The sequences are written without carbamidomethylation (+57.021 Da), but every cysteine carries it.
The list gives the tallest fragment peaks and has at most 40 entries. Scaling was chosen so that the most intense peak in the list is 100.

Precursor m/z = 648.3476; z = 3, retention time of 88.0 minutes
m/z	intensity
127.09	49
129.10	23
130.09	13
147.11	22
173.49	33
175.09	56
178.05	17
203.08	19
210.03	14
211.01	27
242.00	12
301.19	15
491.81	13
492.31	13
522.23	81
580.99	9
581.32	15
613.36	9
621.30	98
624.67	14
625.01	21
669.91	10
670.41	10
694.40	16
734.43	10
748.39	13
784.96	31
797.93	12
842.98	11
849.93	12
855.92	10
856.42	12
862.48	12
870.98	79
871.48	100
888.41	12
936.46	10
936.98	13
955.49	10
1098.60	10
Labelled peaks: y1 (147.11), y9++ (491.81), y11++ (613.36), y12++ (669.91), y13++ (734.43), y14++ (784.96), y16++ (870.98), y16+++ (580.99), y17+++ (624.67), b2 (203.08), y1-H2O (129.10), y1-NH3 (130.09), y16-NH3++ (862.48), a2 (175.09), y9++ isotope (492.31), y16+++ isotope (581.32), y17+++ isotope (625.01), y12++ isotope (670.41), y16++ isotope (871.48)
Rank 1: AMGDTEIKDGERLPLAVK (fairly confident)
Modified residues: none; Chemical formula: C83H143N23O28S; Calculated monoisotopic mass: 1942.0194 Da; Precursor mass error: +0.8 ppm; Share of listed intensity explained: 50%; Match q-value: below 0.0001; Protein's organism: Mus musculus; Measured neutral mass: 1942.021 Da; Order taken from the database: G3-D4, K8-D9, G10-V17

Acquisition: Sampled organism(s): Mus musculus. Enzyme: trypsin. The fragmentation method was HCD, and the measurements were made on Orbitrap Fusion Lumos.